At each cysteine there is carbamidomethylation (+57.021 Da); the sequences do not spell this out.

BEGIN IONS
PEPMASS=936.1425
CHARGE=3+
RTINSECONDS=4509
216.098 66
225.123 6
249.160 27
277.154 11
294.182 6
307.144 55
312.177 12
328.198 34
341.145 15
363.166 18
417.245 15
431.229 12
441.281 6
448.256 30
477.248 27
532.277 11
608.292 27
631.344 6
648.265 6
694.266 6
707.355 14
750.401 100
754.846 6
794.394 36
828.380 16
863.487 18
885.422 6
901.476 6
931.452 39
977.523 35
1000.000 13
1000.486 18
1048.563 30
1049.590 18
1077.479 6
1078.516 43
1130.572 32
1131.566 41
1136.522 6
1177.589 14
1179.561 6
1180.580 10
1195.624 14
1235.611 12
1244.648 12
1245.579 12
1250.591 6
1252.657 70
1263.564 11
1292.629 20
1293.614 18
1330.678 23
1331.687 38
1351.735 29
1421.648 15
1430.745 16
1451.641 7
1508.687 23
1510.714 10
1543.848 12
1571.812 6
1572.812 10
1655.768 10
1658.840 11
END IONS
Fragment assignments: y2 312.18; y6 750.40; y7 863.49; y8 977.52; y9 1048.56; y10 1195.62; y11 1252.66; y12 1351.74; y14 1571.81; y15 1658.84; y18²⁺ 1000.00; b2 277.15; b3 448.26; b10 1235.61; b11 1292.63; b3-NH3 431.23; b9-H2O 1130.57; b9-NH3 1131.57; a2 249.16; internal QS 216.10; internal PDQ 341.15; internal PDQSGY 648.27; y14+i 1572.81
ID: YLK(+43.01)FVNPDQSGYVGFANLPNQVHR
Posterior probability: 85%
PTMs: carbamylation on K3
Elemental formula: C128H188N36O36
Error: +2.5 ppm
Share of listed intensity explained: 48%
Source protein: Septin (DPMN_013762, A0A9D4N610)

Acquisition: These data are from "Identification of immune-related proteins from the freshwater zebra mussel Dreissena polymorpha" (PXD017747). Organism: Dreissena polymorpha. Digestion was done with trypsin. The spectra were recorded on Q Exactive HF.